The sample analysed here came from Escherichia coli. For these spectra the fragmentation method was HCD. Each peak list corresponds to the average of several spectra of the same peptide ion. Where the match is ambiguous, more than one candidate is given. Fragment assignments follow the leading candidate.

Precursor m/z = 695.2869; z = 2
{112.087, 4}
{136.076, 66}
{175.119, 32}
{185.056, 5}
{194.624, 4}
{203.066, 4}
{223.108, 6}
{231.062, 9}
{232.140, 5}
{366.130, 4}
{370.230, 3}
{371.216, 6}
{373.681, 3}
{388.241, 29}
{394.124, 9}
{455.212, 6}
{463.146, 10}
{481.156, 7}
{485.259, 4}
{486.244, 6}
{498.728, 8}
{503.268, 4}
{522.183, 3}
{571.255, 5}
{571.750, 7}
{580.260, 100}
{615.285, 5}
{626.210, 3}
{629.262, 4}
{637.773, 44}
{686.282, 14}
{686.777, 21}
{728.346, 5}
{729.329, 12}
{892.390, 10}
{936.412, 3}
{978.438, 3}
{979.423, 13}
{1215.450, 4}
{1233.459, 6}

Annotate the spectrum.
y1: 175.119
y3: 388.241
y4: 503.268
y6^2+: 373.681
y7^2+: 455.212
y8^2+: 498.728
y9^2+: 580.260
y10^2+: 637.773
b2: 231.062
b3: 394.124
b4: 481.156
b10: 1215.450
y3-H2O: 370.230
y3-NH3: 371.216
y4-H2O: 485.259
y4-NH3: 486.244
y5-NH3: 615.285
y6-H2O: 728.346
y6-NH3: 729.329
y7-NH3: 892.390
y8-H2O: 978.438
y8-NH3: 979.423
y9-H2O^2+: 571.255
y9-NH3^2+: 571.750
y10-NH3^2+: 629.262
b4-H2O: 463.146
b5-H2O: 626.210
a2: 203.066
a3: 366.130
parent-H2O^2+: 686.282
parent-NH3^2+: 686.777
internal-YNED: 522.183
imm. R-NH3: 112.087
imm. Y: 136.076

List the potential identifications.
DDYSYNEDGRR [confident, 99%]

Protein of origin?
Colicin I receptor (cirA, P17315), residues 644 to 654.

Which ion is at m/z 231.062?
The annotation at m/z 231.062 is b2, which stands for the first 2 residues (DD), charge 1+.